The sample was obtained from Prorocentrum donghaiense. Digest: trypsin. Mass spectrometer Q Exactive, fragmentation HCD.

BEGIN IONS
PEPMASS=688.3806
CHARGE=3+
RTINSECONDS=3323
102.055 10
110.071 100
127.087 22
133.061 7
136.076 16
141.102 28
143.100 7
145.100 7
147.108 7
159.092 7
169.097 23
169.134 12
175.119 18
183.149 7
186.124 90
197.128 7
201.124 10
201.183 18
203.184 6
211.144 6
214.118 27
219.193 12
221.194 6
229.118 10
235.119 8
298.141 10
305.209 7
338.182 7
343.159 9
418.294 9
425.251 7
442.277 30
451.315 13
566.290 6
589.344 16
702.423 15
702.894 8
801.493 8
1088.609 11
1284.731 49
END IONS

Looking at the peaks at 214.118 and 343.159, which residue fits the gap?
The gap comes to 129.041. The residue that fits is glutamate (E), residue mass 129.043.

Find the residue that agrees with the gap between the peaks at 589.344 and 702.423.
Delta = 113.079; match: leucine or isoleucine (L/I) (residue mass 113.084).

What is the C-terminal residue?
R, that is, arginine.

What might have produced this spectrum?
  NVEVSIHPVTGEVLFPLGR (confident)

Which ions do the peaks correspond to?
110.071 imm. H, 186.124 a2, 1284.731 y12, 442.277 y4, 214.118 b2, 175.119 y1, 589.344 y5, 702.423 y6, 169.134 int(PV-CO), 1088.609 y10, 102.055 imm. E, 201.124 int(SI), 229.118 int(VE), 343.159 b3, 801.493 y7, 235.119 int(HP), 197.128 int(PV), 425.251 y4-NH3, 338.182 int(SIH), 183.149 int(PL-CO), 211.144 int(PL)